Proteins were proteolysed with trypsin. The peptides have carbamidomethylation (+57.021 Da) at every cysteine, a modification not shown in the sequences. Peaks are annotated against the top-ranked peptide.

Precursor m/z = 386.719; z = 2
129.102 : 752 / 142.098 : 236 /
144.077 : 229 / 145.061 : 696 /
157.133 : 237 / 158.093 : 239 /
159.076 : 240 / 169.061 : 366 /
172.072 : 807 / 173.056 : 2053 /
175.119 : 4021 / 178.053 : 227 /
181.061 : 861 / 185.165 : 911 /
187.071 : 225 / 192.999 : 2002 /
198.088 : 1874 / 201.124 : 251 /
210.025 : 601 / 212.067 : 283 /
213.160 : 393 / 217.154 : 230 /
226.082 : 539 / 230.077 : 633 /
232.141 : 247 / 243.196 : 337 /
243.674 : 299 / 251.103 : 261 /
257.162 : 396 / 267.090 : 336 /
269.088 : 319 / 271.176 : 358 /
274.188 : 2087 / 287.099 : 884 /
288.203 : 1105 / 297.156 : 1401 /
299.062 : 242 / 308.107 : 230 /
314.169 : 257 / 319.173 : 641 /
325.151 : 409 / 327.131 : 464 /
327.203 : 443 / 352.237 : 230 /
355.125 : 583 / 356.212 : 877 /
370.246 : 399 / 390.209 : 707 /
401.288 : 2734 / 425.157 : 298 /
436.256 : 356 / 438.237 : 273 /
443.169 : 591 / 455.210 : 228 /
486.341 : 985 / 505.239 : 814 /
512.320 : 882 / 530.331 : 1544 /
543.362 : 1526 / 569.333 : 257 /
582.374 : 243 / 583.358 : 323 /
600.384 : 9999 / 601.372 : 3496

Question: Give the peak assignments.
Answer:
m/z 145.061: a1
m/z 158.093: y1-NH3
m/z 173.056: b1
m/z 175.119: y1
m/z 185.165: int(VL-CO)
m/z 212.067: b2-H2O
m/z 213.160: int(VL)
m/z 230.077: b2
m/z 243.674: y4++
m/z 257.162: y2-NH3
m/z 269.088: b3-H2O
m/z 274.188: y2
m/z 287.099: b3
m/z 327.203: int(GGVL)
m/z 370.246: y3-NH3
m/z 486.341: y4
m/z 543.362: y5
m/z 583.358: y6-NH3
m/z 600.384: y6

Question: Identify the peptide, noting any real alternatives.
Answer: (+43.01)-EGGVLVR
Certainty: 90%

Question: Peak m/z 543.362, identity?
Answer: m/z 543.362 is identified as y5, representing the last 5 residues (GVLVR), charge 1+.

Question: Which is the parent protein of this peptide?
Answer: Riboflavin biosynthesis protein RibBA (ribA, A0A916KMV6), residues 134 to 140.

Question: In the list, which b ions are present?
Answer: b1, b2 and b3.